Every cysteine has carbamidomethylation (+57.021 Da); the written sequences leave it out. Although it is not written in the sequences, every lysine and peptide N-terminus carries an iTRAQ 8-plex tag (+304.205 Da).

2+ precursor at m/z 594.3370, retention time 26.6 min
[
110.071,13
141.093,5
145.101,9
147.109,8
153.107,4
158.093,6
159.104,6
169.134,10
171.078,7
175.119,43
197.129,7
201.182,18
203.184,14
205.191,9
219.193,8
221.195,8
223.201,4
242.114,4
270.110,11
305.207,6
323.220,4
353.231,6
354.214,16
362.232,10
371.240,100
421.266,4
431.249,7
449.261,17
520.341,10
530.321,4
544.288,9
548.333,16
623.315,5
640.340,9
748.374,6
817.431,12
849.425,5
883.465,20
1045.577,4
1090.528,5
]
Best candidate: GSVPGDPVR
How sure: fairly high, 95%
Modifications: only the fixed ones
Calculated monoisotopic mass: 1186.6613 Da
Precursor error: -1.6 ppm
Measured neutral mass: 1186.659 Da
Order taken from the database: P4-D6, P7-V8
Peak identities: y3 = 371.240, y1 = 175.119, b2 = 449.261, b3 = 548.333, y3-NH3 = 354.214, b6 = 817.431, int(PGD) = 270.110, a3 = 520.341, int(VP-CO) = 169.134, b1 = 362.232, y6 = 640.340, int(VP) = 197.129, b2-H2O = 431.249, y3-H2O = 353.231, y1-NH3 = 158.093, y6-NH3 = 623.315, a2 = 421.266, b3-H2O = 530.321

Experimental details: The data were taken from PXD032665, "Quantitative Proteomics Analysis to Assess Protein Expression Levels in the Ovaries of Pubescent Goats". The sample was obtained from Capra hircus. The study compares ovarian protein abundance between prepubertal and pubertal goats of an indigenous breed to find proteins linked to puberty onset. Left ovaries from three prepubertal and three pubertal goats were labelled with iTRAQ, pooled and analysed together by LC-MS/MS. Peptides were produced with trypsin as the protease. Data were collected on Q Exactive HF.